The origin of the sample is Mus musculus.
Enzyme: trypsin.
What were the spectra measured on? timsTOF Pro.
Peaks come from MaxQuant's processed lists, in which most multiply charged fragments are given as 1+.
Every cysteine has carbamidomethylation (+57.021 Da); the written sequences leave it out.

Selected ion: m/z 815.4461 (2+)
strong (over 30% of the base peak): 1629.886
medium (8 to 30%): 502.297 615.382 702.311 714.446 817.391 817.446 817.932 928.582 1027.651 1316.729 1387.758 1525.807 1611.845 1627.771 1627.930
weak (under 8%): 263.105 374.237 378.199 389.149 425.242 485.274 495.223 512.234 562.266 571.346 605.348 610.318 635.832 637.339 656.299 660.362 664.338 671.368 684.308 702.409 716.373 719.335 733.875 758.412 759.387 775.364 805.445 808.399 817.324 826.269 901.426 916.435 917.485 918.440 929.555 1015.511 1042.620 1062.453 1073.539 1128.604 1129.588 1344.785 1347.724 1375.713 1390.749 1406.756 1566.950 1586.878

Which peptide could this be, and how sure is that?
{"ELACEVK[+86.0368]VLQQVK": "90%"}

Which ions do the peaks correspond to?
y3: 374.237
CEV internal: 389.149
y4-NH3: 485.274
y4: 502.297
y5: 615.382
b6: 702.311
y6: 714.446
b12-NH3++: 733.875
b7: 916.435
y7: 928.582
b8: 1015.511
y8: 1027.651
b9: 1128.604
y10: 1316.729
y11: 1387.758
p: 1629.886

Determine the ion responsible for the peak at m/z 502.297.
The ion observed at m/z 502.297 is y4. It represents the last 4 residues (QQVK), charge 1+.

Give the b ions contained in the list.
b6, b7, b8 and b9.

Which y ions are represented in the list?
y3, y4, y5, y6, y7, y8, y10 and y11.